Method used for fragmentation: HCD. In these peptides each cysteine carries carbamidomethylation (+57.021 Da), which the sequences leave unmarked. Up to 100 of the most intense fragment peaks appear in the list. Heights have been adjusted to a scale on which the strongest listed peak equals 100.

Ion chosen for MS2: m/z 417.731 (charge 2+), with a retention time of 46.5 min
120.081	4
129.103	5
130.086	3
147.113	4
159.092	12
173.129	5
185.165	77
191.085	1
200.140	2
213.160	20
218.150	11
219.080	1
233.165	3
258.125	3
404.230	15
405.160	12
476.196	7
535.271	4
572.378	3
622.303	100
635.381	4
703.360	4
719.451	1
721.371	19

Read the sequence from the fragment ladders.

The precursor has m/z 417.731 and charge 2+, which gives a neutral mass of 833.447 Da.

Start at 19.018 (water plus a proton) and follow the y series from the C-terminus:
y1 147.113: +128.095 = K
y2 218.150: +71.037 = A
y3 404.230: +186.080 = W
y4 535.271: +131.041 = M
y5 622.303: +87.032 = S
y6 721.371: +99.068 = V
Beyond the last y ion, up to the whole peptide (MH+): 113.08 = L/I

Sequence matched: IVSMWAK (theoretical mass 833.447 Da). Caveat: nothing in these steps tells L from I.

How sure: confident
Labelled peaks: 622.303 [y(5)]; 185.165 [a(2)]; 213.160 [b(2)]; 721.371 [y(6)]; 404.230 [y(3)]; 405.160 [internal SMW]; 159.092 [imm. W]; 218.150 [y(2)]; 476.196 [internal SMWA]; 129.103 [y(1)-H2O]; 147.113 [y(1)]; 535.271 [y(4)]; 703.360 [y(6)-H2O]; 258.125 [internal WA]; 130.086 [y(1)-NH3]; 200.140 [y(2)-H2O]; 219.080 [internal SM]; 191.085 [internal SM-CO]